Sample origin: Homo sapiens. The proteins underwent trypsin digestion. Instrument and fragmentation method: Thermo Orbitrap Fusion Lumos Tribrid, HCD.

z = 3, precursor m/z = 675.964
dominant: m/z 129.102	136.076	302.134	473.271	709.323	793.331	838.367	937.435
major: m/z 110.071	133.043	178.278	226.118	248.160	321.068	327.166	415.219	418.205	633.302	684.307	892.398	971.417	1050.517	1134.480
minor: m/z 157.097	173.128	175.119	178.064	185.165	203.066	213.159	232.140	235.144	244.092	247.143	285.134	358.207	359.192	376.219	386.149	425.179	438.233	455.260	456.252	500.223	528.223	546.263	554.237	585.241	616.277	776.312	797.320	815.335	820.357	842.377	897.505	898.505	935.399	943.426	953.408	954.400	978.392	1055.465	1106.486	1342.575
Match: GVDQFHGTEYVC(cam)C(cam)PQTK, 0.99
Elemental formula: C86H128N24O29S2
Monoisotopic mass: 2024.8720 Da
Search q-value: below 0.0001
Measured neutral mass: 2024.870 Da
Peptide ends: one end was not made by the enzyme
What each peak is: {"H immonium": 110.071, "a2+": 129.102, "C(cam) immonium": 133.043, "Y immonium": 136.076, "b2+": 157.097, "internal-PQ": 226.118, "internal-DQ": 244.092, "y2+": 248.160, "internal-FH": 285.134, "internal-C(cam)C(cam)": 321.068, "internal-PQT": 327.166, "y3-H2O+": 358.207, "y3-NH3+": 359.192, "y3+": 376.219, "internal-C(cam)PQ": 386.149, "internal-HGTE": 425.179, "y4-H2O+": 455.260, "y4+": 473.271, "internal-DQFH": 528.223, "y5-NH3+": 616.277, "y5+": 633.302, "b6+": 684.307, "y6-NH3+": 776.312, "y6+": 793.331, "b8+": 842.377, "y7+": 892.398, "y15++": 935.399, "a9+": 943.426, "b9-H2O+": 953.408, "b9-NH3+": 954.400, "b9+": 971.417, "y8+": 1055.465, "a10+": 1106.486, "b10+": 1134.480, "y11+": 1342.575}